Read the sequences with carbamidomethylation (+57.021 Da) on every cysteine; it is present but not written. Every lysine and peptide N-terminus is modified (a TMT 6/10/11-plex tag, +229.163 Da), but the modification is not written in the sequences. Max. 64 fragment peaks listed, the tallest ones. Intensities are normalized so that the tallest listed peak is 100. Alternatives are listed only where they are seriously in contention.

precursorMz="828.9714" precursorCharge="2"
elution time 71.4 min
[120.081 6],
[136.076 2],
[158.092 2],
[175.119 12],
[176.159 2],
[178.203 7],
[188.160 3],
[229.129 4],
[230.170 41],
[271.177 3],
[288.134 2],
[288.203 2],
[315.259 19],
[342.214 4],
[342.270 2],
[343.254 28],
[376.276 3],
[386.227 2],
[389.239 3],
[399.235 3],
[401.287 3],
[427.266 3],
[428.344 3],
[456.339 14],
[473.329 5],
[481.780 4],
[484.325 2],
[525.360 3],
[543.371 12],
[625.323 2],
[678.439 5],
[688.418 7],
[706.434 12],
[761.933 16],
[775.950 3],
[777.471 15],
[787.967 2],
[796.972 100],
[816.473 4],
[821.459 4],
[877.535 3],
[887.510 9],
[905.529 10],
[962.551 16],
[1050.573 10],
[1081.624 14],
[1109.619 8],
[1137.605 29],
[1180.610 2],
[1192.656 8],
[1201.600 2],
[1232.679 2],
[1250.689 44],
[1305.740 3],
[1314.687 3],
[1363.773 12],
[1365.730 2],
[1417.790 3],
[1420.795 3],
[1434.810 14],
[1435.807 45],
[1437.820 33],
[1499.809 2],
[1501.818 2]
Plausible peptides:
1. IISYAQGFM(ox)LLR - very strong
Chemical formula: C74[13C]4H126N17[15N]O19S
Matched intensity: 70%
Bond coverage: 11 of 11
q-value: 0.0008
Protein: 6-phosphogluconate dehydrogenase, decarboxylating (Pgd, Q9DCD0)
Taxon: Mus musculus
Peak assignments:
ion	m/z
precursor-CH4SO 2+	796.972
y11-CH4SO	1250.689
intact tag	230.170
y10-CH4SO	1137.605
b1	343.254
a1	315.259
b7	962.551
b5	777.471
b2	456.339
a8	1081.624
b3	543.371
y1	175.119
b4	706.434
y9-CH4SO	1050.573
b6	905.529
y8-CH4SO	887.510
b8	1109.619
b9-CH4SO	1192.656
b4-H2O	688.418
imm F	120.081
a4	678.439
y7-CH4SO	816.473
y2-NH3	271.177
a2	428.344
b10-CH4SO	1305.740
a6	877.535
b3-H2O	525.360
y11	1314.687
y3	401.287
imm Y	136.076
y10	1201.600
y1-NH3	158.092
y2	288.203
y4-CH4SO	484.325

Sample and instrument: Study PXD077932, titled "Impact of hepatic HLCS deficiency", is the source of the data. The analysed material came from Mus musculus. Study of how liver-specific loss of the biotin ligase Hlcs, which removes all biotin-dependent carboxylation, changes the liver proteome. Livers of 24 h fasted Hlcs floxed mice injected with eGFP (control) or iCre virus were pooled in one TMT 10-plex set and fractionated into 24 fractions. Conditions of this sample: run type: fraction series; material: liver; genotype: Hlcs floxed; time: 24 h fasted; tmt mix: eGFP-injected control and iCre-injected Hlcs liver knockout; fraction: 24. Proteolytic enzyme: trypsin. Fragmentation: HCD; instrument: Orbitrap Fusion Lumos.